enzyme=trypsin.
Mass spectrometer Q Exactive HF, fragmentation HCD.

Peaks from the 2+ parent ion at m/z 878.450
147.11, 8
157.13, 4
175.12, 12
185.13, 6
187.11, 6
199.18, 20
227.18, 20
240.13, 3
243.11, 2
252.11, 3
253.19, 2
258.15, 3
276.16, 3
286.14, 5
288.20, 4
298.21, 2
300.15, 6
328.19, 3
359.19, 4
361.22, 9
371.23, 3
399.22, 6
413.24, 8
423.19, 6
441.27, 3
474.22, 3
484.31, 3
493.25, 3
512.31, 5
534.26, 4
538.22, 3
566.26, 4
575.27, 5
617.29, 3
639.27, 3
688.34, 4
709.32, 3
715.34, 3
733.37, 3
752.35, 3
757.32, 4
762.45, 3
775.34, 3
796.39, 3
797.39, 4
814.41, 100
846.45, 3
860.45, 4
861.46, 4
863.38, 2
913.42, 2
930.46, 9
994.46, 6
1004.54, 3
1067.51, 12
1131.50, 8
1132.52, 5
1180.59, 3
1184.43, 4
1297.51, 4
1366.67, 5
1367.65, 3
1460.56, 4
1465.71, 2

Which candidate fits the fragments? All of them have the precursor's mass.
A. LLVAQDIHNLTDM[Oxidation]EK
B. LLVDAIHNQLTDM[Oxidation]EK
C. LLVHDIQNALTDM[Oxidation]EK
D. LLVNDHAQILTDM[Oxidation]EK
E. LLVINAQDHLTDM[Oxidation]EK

B, i.e. LLVDAIHNQLTDM[Oxidation]EK.

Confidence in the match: high
Assigned peaks:
- 147.11: y1
- 199.18: a2
- 227.18: b2
- 258.15: y2-18
- 276.16: y2
- 286.14: internal VDA
- 300.15: internal DAI
- 328.19: internal LVD
- 359.19: y3-64
- 399.22: internal LVDA
- 423.19: y3
- 441.27: b4
- 474.22: y4-64
- 484.31: a5
- 493.25: internal IHNQ
- 512.31: b5
- 534.26: y9-64^2+
- 538.22: y4
- 566.26: y9^2+
- 575.27: y5-64
- 639.27: y5
- 752.35: y6
- 762.45: b7
- 796.39: b14-18^2+
- 846.45: precursor-64^2+
- 863.38: y7-17
- 930.46: y8-64
- 994.46: y8
- 1004.54: b9
- 1067.51: y9-64
- 1131.50: y9